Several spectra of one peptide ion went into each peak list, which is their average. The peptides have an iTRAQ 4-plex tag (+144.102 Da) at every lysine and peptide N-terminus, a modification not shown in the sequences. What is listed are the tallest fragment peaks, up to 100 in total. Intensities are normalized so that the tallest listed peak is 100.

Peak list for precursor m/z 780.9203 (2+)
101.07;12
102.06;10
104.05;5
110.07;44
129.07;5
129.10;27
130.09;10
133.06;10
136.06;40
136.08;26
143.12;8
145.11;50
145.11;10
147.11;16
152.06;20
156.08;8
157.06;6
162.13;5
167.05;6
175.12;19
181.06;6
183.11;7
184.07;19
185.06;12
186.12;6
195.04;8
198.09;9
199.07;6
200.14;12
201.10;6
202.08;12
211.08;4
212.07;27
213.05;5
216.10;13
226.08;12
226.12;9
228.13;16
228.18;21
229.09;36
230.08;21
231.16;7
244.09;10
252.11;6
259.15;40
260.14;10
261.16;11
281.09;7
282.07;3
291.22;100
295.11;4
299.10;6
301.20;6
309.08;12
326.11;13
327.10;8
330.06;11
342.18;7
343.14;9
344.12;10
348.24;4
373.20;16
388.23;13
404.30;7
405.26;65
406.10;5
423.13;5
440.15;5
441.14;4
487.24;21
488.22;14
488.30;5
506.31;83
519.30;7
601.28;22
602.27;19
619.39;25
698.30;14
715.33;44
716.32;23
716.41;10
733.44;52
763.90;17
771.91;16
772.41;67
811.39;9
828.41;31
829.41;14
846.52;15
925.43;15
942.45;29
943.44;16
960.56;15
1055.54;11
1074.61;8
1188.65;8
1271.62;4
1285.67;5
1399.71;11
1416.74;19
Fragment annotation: 145.11 (intact tag) | 198.09 (int. TN-H2O) | 200.14 (int. NI-CO) | 201.10 (int. NN-CO) | 216.10 (int. TN) | 228.13 (int. NI) | 229.09 (int. NN) | 231.16 (a1) | 259.15 (b1) | 291.22 (y1) | 342.18 (int. NNI) | 343.14 (int. NNN) | 373.20 (b2) | 388.23 (y2-NH3) | 405.26 (y2) | 487.24 (b3) | 488.30 (y3-H2O) | 506.31 (y3) | 601.28 (b4) | 619.39 (y4) | 698.30 (b5-NH3) | 715.33 (b5) | 716.32 (b5 M+1) | 716.41 (y5-NH3) | 733.44 (y5) | 771.91 (precursor-H2O++) | 772.41 (precursor-NH3++) | 811.39 (b6-NH3) | 828.41 (b6) | 829.41 (b6 M+1) | 846.52 (y6) | 925.43 (b7-NH3) | 942.45 (b7) | 943.44 (b7 M+1) | 960.56 (y7) | 1055.54 (b8) | 1074.61 (y8) | 1188.65 (y9) | 1285.67 (y10-NH3)
Possible identities:
* NNNNNINITNK: 0.99
Calculated mass: 1559.8260 Da
Explained intensity: 58%
Bond coverage: 10 of 10
Order not fixed by the main ion series: none

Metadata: Organism(s): Plasmodium falciparum. The data were collected using HCD fragmentation.